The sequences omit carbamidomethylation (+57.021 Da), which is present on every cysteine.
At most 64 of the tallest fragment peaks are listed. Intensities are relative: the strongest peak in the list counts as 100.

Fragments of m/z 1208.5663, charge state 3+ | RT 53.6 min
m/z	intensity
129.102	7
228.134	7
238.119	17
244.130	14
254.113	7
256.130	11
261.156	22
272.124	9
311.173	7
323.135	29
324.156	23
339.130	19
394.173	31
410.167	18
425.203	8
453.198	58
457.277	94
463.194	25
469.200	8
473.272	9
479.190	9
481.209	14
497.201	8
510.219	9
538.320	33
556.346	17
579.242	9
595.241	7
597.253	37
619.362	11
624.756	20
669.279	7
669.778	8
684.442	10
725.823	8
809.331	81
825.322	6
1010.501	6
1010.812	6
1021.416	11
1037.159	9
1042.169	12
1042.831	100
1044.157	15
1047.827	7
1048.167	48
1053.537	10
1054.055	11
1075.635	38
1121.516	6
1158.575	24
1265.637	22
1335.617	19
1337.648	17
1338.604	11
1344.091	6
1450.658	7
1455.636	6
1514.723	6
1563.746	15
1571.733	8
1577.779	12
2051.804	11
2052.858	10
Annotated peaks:
y2 +NK	261.156
y4 +PV	457.277
y5 +V	556.346
y6 +K	684.442
y9 +PFF	1075.635
y9^2+	538.320
y13	1577.779
y19^2+	1053.537
y23^2+	1265.637
y25^2+ +GS	1337.648
y29^2+	1563.746
y1-H2O	129.102
y2-NH3	244.130
b3-NH3	323.135
b4-NH3	394.173
b5-NH3	481.209
internal-PAS-H2O	238.119
internal-PAS	256.130
internal-PVN	311.173
internal-PPE	324.156
internal-PPEE	453.198
internal-PPEEG	510.219
internal-PPEEGS	597.253
internal-PFFKV	619.362
Call: QNPASPPEEGSPDPDSTGALVEEEDPFFKVPVNK (probable, 90%)
Modifications: none
Chemical formula: C159H239N39O58
Theoretical neutral mass: 3622.6951 Da
Precursor error: -5.0 ppm
Bond coverage: 10 of 33
Source protein: Pigment epithelium-derived factor (SERPINF1, P36955)
Residues: 20-53
Protein's organism: Homo sapiens

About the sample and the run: Sample origin: Homo sapiens. Fragmentation: HCD.